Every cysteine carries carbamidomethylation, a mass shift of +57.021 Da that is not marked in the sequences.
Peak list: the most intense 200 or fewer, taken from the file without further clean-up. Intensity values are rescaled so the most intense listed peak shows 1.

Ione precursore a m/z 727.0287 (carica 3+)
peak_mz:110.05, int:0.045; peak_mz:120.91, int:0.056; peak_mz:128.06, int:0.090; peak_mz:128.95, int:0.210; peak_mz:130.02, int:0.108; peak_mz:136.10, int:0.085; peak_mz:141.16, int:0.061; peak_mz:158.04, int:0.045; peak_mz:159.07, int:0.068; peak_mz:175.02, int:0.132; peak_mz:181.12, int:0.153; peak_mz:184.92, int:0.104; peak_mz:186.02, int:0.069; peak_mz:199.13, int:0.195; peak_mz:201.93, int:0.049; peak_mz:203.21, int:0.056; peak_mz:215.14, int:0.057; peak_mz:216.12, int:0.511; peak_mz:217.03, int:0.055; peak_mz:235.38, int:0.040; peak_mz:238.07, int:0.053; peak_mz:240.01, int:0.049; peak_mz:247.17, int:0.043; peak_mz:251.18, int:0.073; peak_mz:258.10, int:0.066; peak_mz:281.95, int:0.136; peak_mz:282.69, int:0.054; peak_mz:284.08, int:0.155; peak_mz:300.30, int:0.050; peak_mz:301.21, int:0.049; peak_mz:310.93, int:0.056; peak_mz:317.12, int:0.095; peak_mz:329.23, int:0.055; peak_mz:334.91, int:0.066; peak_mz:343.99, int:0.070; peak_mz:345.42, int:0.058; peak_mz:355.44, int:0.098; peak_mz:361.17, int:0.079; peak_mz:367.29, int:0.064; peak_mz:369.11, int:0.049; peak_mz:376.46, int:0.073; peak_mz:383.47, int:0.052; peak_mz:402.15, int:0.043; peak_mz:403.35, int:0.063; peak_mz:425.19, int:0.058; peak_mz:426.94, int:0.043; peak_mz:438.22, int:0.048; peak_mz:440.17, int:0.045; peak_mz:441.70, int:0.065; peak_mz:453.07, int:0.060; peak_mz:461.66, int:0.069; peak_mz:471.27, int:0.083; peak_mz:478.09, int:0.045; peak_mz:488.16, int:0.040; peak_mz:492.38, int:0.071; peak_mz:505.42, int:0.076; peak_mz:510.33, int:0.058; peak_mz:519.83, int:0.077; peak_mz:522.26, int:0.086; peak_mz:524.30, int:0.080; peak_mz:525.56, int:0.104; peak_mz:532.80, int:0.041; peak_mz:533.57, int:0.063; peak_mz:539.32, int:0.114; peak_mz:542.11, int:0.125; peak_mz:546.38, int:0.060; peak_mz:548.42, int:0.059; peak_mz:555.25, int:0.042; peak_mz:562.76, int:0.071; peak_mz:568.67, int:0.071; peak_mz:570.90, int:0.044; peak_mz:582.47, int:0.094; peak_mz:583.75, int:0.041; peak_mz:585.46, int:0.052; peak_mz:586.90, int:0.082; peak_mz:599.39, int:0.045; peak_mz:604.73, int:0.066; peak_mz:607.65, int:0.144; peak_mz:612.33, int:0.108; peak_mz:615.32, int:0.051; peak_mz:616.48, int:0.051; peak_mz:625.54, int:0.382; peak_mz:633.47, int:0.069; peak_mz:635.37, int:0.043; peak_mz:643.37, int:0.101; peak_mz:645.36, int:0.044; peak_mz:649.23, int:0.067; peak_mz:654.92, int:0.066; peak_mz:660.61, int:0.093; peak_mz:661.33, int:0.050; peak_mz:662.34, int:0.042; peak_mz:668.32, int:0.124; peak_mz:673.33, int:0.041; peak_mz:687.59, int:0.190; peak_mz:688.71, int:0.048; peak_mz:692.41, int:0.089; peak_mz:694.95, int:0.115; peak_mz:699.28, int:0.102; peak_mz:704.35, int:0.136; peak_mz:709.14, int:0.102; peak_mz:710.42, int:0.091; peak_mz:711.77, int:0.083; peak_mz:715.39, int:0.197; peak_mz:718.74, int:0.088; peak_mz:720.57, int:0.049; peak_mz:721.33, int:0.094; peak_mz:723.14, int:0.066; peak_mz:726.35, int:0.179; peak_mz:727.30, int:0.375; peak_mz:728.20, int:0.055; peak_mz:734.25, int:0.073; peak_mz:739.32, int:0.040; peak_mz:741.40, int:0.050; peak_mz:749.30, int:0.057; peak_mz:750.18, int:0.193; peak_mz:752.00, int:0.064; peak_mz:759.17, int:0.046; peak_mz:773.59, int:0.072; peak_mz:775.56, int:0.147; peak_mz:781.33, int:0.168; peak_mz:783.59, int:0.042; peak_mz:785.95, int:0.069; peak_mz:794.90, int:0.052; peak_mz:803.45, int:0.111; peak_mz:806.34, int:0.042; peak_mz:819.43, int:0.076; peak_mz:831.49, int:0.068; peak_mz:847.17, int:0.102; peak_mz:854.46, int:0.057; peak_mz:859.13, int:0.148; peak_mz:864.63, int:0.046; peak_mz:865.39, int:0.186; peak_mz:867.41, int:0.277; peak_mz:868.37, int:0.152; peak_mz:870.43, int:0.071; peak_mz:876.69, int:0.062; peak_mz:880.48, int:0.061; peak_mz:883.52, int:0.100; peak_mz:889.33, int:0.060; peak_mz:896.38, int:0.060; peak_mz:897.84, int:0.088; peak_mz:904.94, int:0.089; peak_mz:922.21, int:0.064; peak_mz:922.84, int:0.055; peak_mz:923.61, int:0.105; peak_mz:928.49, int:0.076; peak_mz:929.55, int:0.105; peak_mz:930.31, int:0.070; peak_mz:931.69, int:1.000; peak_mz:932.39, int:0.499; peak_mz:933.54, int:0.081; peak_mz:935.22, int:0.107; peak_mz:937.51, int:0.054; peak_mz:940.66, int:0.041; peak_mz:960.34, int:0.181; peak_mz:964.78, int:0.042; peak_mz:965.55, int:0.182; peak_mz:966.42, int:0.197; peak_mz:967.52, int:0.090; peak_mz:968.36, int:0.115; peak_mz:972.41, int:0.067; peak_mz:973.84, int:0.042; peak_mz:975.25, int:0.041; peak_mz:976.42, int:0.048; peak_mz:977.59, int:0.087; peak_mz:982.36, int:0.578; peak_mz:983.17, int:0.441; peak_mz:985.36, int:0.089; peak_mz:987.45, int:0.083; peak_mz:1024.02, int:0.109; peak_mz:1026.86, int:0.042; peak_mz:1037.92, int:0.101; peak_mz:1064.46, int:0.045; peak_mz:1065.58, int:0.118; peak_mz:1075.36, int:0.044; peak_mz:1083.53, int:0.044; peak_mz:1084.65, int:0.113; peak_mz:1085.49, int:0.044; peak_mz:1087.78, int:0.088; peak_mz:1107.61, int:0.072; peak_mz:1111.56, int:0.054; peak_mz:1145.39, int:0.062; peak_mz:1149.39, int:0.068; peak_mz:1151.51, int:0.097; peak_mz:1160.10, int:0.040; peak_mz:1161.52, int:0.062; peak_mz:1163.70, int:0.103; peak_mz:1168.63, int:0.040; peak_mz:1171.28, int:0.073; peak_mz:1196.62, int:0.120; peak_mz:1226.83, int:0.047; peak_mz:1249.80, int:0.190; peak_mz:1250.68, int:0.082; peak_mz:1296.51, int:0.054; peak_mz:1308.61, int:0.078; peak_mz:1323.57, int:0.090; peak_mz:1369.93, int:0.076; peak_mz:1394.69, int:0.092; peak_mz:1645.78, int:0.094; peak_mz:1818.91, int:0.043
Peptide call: EQLMASDDFGRDLASVQALL [25%]
Observed mass: 2178.064 Da
Matched peaks:
y9+	929.55
y17++	904.94
b2+ +EQ	258.10
b11++	625.54
b14++ +DLA	775.56
b17++ +SVQ	932.39
b18++ +A	968.36
y6-H2O+	612.33
b6-NH3+	643.37
b17-H2O++	923.61
precursor-H2O+++	721.33

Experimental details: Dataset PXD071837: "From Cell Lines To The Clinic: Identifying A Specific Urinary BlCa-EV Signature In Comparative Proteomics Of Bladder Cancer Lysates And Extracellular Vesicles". This one is from Homo sapiens. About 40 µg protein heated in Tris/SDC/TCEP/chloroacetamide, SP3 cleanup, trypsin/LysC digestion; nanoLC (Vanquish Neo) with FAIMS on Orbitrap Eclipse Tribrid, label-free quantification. Proteins were proteolysed with trypsin. Peptides were fragmented with HCD and the spectra were recorded on Orbitrap Eclipse. Fragment masses are of low resolution, good to about 0.5 m/z.